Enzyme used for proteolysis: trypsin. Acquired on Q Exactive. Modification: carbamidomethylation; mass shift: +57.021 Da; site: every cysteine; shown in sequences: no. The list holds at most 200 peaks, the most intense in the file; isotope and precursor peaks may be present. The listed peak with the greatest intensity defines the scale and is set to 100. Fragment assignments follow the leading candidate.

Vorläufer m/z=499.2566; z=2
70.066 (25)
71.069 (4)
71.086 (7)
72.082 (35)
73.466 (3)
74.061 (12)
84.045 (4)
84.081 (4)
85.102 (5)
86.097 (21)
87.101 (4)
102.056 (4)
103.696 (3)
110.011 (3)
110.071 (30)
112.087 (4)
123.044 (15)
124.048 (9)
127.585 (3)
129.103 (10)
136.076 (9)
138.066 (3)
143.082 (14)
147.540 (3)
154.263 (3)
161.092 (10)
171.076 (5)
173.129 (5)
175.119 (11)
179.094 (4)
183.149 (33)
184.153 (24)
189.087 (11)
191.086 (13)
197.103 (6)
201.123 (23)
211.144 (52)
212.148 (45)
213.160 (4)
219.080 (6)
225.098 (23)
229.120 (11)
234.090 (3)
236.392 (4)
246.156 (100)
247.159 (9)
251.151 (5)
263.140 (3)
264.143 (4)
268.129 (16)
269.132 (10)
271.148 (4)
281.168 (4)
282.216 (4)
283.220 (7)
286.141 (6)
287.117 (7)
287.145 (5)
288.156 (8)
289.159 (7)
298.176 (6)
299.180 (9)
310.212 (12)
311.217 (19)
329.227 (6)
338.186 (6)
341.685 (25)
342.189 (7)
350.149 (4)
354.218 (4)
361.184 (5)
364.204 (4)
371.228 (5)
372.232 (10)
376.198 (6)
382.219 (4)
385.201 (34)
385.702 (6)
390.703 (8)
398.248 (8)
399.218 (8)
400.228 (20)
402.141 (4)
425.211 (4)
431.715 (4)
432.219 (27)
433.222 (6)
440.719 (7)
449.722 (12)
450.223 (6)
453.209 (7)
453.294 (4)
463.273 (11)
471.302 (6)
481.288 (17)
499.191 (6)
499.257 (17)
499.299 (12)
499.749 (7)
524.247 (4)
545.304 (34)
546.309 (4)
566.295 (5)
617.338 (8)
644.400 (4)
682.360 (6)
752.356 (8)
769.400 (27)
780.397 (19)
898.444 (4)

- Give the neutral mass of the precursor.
  Taking the proton mass 1.00728 off the m/z and then multiplying by 2 gives 996.499 Da.

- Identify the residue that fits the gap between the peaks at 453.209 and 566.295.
  The residue matching the gap of 113.086 is leucine or isoleucine (L/I), residue mass 113.084.

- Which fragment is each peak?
  246.156  y2
72.082  imm(V)
545.304  y5
385.201  y7++
110.071  imm(H)
432.219  y4
769.400  y7
341.685  y6++
201.123  a2
225.098  int. SH
86.097  imm(L/I)
499.257  p++
449.722  y8++
175.119  y1
229.120  b2
247.159  y2 iso1
288.156  a3
752.356  b7
453.209  b4
440.719  y8-H2O++
342.189  y6++ iso1
197.103  int. SH-CO
376.198  y7-H2O++
682.360  y6
385.702  y7++ iso1
433.222  y4 iso1
450.223  y8++ iso1
251.151  int. HL
566.295  b5
361.184  y3
425.211  a4
898.444  y8
546.309  y5 iso1
84.045  imm(E-H2O)
87.101  imm(L/I) iso1
102.056  imm(E)
112.087  imm(R-NH3)

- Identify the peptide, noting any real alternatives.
  1. VESHLADAR	99%